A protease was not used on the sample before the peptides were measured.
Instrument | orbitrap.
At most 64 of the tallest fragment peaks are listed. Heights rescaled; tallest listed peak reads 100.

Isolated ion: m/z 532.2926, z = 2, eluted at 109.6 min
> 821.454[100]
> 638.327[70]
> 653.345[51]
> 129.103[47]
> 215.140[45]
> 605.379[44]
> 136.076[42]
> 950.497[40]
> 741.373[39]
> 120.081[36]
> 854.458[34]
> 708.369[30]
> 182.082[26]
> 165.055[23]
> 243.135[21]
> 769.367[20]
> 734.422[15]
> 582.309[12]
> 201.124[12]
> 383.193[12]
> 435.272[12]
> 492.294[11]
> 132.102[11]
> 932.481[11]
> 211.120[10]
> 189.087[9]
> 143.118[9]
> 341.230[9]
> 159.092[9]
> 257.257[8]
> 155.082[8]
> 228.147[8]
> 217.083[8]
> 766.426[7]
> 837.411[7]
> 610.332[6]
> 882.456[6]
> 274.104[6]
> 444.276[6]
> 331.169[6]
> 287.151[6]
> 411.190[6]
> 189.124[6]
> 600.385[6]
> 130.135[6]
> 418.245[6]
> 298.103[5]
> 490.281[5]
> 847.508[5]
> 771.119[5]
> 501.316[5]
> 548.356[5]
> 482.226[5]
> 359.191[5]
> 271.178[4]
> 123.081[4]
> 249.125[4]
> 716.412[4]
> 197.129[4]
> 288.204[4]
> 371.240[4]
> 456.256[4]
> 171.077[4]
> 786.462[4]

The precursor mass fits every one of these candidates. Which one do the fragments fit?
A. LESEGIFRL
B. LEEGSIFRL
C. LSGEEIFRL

(A)
The counts of b and y ions that match are 10 for A, 8 for B and 7 for C.

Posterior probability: 99%
Identified fragments: 120.081 immonium F, 132.102 y1, 215.140 a2, 243.135 b2, 271.178 y2-17, 274.104 int(SEG), 288.204 y2, 418.245 y3-17, 435.272 y3, 548.356 y4, 605.379 y5, 716.412 y6-18, 734.422 y6, 821.454 y7, 932.481 b8, 950.497 y8